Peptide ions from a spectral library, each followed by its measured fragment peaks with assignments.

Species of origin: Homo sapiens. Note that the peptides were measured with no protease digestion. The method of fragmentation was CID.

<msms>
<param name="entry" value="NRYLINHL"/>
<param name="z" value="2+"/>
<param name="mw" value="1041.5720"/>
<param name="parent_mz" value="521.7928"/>
<masses>137.284 141.997 150.017 151.970 181.983 186.771 235.080 236.111 251.149 252.107 257.527 269.161 269.583 271.150 271.762 304.294 365.191 366.177 373.831 383.201 387.713 389.718 415.764 433.243 433.735 442.248 443.801 446.260 446.760 447.732 456.246 456.657 457.236 461.811 465.251 476.218 490.280 496.284 498.794 499.286 504.273 504.325 512.731 512.785 513.280 513.333 547.294 559.794 609.794 632.383 660.381 661.375 676.092 677.411 741.290 772.424 774.426 865.261</masses>
<heights>18 14 16 12 13 16 16 40 16 35 16 93 16 34 14 16 18 42 16 61 19 37 34 31 100 383 62 29 30 88 640 18 55 51 417 55 19 32 63 35 187 26 120 151 1000 22 76 26 23 25 201 59 25 71 18 38 427 18</heights>
<label>"" "" "" "" "" "" "" "" "y2-H2O" "int NH" "" "y2" "" "b2" "" "" "y3-H2O" "y3-NH3" "" "y3" "b6++" "" "" "" "" "" "" "" "" "b7-NH3++" "b7++" "" "" "" "" "" "" "y4" "" "" "" "" "" "p-H2O++" "p-NH3++" "" "b4" "" "" "a5" "b5" "" "" "" "" "y6" "b6" ""</label>
</msms>
ID confidence: high, 99%

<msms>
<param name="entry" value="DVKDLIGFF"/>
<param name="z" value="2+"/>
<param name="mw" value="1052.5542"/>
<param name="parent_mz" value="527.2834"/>
<masses>140.377 144.678 147.250 179.726 187.103 215.100 224.371 232.468 262.775 269.061 313.155 370.177 379.652 413.051 413.970 430.746 444.745 445.366 448.794 448.996 449.790 450.734 467.801 483.258 485.243 518.274 571.307 684.394 685.389 711.366 741.409 828.288 839.465 888.483 889.473 900.183 981.605</masses>
<heights>67 50 48 52 74 86 55 56 58 53 125 381 65 69 59 166 499 56 66 64 1000 80 668 153 71 128 169 687 168 146 197 68 509 960 224 63 68</heights>
<label>"" "" "" "" "" "b2" "" "" "" "" "y2" "y3" "" "" "" "" "b8++" "" "" "" "" "" "" "y4" "" "p-H2O++" "b5" "b6" "" "y6" "b7" "" "y7" "b8" "" "" ""</label>
</msms>
ID confidence: high, 99%

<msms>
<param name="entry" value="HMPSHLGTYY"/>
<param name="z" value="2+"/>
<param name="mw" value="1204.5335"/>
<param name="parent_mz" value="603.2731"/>
<masses>185.349 193.105 205.393 230.729 241.111 246.131 264.251 269.107 297.736 300.558 329.166 345.144 377.750 422.200 426.132 431.205 489.735 498.739 503.726 512.736 523.812 524.811 525.810 533.439 542.828 585.256 590.244 594.276 594.771 656.898 703.334 780.839 815.800 828.983 861.401 868.301 917.705 937.442 1068.480 1094.114 1179.307 1216.321</masses>
<heights>61 59 55 62 115 56 57 502 62 67 61 134 58 191 59 199 196 258 313 312 212 450 560 60 151 66 88 248 135 62 149 70 69 68 143 68 101 1000 146 105 96 73</heights>
<label>"" "" "" "" "a2" "" "" "b2" "" "" "" "y2" "" "b8-H2O++" "" "b8++" "" "" "b9-H2O++" "b9++" "" "" "" "" "" "" "b5" "" "" "" "b6" "" "" "" "b8" "" "" "y8" "y9" "" "" ""</label>
</msms>
ID confidence: high, 99%

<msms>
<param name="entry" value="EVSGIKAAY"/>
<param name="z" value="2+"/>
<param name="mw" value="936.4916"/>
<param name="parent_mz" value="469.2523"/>
<masses>136.075 162.737 165.054 173.128 182.081 183.112 201.124 202.120 211.107 211.605 229.118 229.154 245.185 247.111 253.117 266.310 298.140 303.677 312.605 312.683 337.151 338.188 345.497 347.193 355.160 355.198 369.708 380.732 389.739 394.729 400.215 403.735 412.736 440.250 440.308 450.830 451.239 451.765 452.250 459.298 459.732 459.796 460.275 460.775 461.271 464.195 486.259 492.553 526.776 528.312 565.333 565.750 586.724 606.347 622.359 667.375 693.382 708.338 709.387 738.413 756.424 845.647 853.000 897.359</masses>
<heights>38 16 82 18 344 52 111 16 53 16 107 52 16 18 88 17 48 58 18 19 76 173 16 291 152 247 60 67 136 372 18 314 25 717 18 25 98 33 1000 23 34 52 335 371 69 16 40 16 16 26 42 17 18 97 64 138 49 98 488 862 123 16 17 17</heights>
<label>"immonium Y" "" "" "" "y1" "" "a2" "" "b2-H2O" "" "b2" "" "" "" "y2" "" "b3-H2O" "" "" "" "" "" "" "" "b4-H2O" "y7++" "b8-H2O++" "" "" "" "" "" "" "" "" "" "" "" "y4" "" "" "" "" "" "" "" "b5" "" "" "" "y5" "" "" "" "y6" "b7-H2O" "" "" "y7" "b8-H2O" "b8" "" "" ""</label>
</msms>
ID confidence: high, 99%